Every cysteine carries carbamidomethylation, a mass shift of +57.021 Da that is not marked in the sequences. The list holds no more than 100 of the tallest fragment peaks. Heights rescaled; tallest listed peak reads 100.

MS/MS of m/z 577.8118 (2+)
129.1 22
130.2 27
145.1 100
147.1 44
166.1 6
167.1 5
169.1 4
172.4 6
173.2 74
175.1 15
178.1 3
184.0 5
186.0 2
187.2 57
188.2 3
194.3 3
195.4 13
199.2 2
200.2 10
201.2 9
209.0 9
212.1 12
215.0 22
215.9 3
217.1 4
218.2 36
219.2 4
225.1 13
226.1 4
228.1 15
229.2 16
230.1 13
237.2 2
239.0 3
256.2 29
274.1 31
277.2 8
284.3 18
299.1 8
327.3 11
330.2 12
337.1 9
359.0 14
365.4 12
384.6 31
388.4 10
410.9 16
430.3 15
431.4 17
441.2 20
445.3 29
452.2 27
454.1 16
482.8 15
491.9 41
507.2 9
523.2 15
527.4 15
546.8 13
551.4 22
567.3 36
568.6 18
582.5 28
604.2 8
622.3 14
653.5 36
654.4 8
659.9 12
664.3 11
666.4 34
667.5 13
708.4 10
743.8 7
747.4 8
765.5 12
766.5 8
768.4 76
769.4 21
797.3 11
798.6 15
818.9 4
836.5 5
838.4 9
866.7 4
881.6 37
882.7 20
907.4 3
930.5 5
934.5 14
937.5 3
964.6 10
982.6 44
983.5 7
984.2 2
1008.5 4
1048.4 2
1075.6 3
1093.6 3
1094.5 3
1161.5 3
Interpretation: TATLDAHGAVAK
Confidence in the match: high, 99%
Modifications: none
Monoisotopic mass: 1153.6091 Da
Mass error: -0.1 ppm
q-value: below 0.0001
From protein: Putative S-adenosyl-L-methionine-dependent methyltransferase MSMEG_0093 (MSMEG_0093, A0QNM1)
Species: Mycolicibacterium smegmatis
Peak annotations: 129.1 = y1-H2O | 130.2 = y1-NH3 | 145.1 = a2 | 147.1 = y1 | 173.2 = b2 | 200.2 = y2-H2O | 218.2 = y2 | 256.2 = b3-H2O | 274.1 = b3 | 327.3 = y7^2+ | 384.6 = y8^2+ or b8^2+ | 388.4 = y4 | 445.3 = y5 | 491.9 = y10^2+ | 527.4 = y11^2+ | 582.5 = y6 | 653.5 = y7 | 654.4 = y7 isotope | 768.4 = y8 | 769.4 = y8 isotope | 838.4 = b9 | 881.6 = y9 | 882.7 = y9 isotope | 937.5 = b10 | 964.6 = y10-H2O | 982.6 = y10 | 983.5 = y10 isotope | 1008.5 = b11

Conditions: Sample organism: Mycolicibacterium smegmatis. Sample conditions: material: whole cells; medium: Middlebrook 7H9; time: mid-exponential phase (OD600 0.8); genotype: wild type. Proteolysis: trypsin. Spectra were acquired on Orbitrap Fusion. Fragments were measured at unit resolution, so match them within 0.5 m/z.